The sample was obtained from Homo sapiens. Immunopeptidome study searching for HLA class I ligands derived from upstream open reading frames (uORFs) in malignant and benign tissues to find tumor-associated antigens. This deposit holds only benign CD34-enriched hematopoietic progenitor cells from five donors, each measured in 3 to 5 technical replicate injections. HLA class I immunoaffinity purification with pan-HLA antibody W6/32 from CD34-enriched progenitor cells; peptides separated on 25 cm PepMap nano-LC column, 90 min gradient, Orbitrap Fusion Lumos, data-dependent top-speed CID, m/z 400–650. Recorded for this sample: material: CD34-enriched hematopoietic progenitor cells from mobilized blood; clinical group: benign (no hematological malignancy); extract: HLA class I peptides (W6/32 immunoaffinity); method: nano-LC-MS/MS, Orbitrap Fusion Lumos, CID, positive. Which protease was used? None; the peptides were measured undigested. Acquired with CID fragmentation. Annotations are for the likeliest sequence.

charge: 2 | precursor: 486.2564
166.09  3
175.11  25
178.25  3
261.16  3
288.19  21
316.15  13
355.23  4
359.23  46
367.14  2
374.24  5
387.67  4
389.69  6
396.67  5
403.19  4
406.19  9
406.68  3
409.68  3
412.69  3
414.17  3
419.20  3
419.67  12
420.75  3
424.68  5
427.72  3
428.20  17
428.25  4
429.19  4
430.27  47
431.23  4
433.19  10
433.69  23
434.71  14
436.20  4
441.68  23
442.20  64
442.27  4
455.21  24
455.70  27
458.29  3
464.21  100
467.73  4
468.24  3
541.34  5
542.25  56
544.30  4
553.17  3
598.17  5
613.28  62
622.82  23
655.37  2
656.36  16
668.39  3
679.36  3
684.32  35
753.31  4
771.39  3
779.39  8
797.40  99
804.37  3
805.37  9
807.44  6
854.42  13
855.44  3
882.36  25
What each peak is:
175.11	y2 +GV
288.19	y3 +I
359.23	y4 +A
430.27	y5 +A
656.36	y7 +PE
771.39	y8 +D
316.15	b3 +SLD
542.25	b5 +PE
613.28	b6 +A
684.32	b7 +A
797.40	b8 +I
854.42	b9 +G
779.39	b8-H2O
What it could be: {"SLDPEAAIGV": "99%"}
PTMs: none; Formula: C42H70N10O16; Mass error: +1.2 ppm; Share of listed intensity explained: 46%; Backbone bonds with an ion: 7 of 9; Protein match: Syntaxin-16 (STX16, O14662); Precursor neutral mass: 970.498 Da; Residues the ladder does not order: S1-L2, P4-E5